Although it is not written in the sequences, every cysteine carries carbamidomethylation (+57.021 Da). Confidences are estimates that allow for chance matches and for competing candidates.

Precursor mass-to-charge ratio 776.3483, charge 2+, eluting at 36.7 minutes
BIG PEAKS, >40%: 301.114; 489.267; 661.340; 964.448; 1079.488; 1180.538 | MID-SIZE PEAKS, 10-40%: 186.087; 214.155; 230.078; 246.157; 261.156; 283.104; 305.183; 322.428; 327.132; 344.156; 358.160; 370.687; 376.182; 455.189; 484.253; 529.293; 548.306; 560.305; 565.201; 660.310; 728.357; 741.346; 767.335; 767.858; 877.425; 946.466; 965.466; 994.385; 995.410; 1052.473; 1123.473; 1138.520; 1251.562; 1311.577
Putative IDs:
#1 AGGDATDSSQ[+0.9840]TALDNK (prob. 0.99)
Calculated monoisotopic mass: 1550.6696 Da | Precursor error: +8.0 ppm | Taxon: Homo sapiens | Precursor neutral mass: 1550.682 Da
Assignments: 261.156 is y2, 376.182 is y3, 489.267 is y4, 560.305 is y5, 877.425 is y8, 964.448 is y9, 1079.488 is y10, 1180.538 is y11, 1251.562 is y12, 186.087 is b3, 301.114 is b4, 283.104 is b4-18, 455.189 is b6-18, 767.335 is precursor-18^2, 230.078 is DN internal

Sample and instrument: The sample analysed here came from Homo sapiens. Sample conditions: run type: fraction series; material: cell lysate tryptic digest; method: 2D SCX-RP UHPLC-MS/MS, long gradients; fraction: SCX 10 mM salt step. For digestion, trypsin was used. The fragmentation method was HCD.